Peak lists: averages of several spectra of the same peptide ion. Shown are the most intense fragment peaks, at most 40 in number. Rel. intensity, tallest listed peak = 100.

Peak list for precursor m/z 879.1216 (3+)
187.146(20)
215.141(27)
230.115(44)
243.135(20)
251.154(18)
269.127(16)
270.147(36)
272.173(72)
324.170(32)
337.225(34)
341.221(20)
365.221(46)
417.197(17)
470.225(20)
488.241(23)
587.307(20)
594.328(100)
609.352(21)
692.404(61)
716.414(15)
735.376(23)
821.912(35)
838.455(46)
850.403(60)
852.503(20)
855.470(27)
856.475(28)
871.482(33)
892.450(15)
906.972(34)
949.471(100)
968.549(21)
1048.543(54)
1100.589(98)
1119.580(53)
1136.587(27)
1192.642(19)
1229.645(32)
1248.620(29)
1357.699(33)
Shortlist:
  ILSPATELSQVTFENLSFSETPPK 0.60
Matched peaks:
- 1119.580: y10
- 1248.620: y11
- 341.221: y3
- 892.450: y8

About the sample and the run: The sample originates from Escherichia coli. Fragmentation was carried out by HCD.